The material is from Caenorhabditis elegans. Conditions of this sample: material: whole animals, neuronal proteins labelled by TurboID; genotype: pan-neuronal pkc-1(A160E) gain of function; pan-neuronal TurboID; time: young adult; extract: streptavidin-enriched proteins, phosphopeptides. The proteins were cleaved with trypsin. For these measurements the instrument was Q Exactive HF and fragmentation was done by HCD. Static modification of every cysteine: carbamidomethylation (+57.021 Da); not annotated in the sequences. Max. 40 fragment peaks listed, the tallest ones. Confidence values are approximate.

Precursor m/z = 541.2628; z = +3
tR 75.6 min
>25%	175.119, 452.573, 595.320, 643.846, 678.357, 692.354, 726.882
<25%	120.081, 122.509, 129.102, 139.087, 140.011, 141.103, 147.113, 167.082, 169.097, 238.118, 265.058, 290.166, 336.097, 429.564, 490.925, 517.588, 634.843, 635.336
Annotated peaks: 175.119 y1+, 290.166 y4++, 595.320 y9++, 643.846 y10++, 429.564 y10+++, 169.097 b2+, 336.097 b3+, 634.843 y10-H2O++, 635.336 y10-NH3++, 678.357 y11-H3PO4++, 726.882 y12-H3PO4++, 238.118 b3-H3PO4+, 141.103 a2+, 265.058 PS(ph) internal, 120.081 F immonium
Best hit: APS(ph)PPRVEEFKER
Estimated probability: 99%
Elemental formula: C68H109N20O24P
Share of listed intensity explained: 61%
Backbone bonds with an ion: 5 of 12
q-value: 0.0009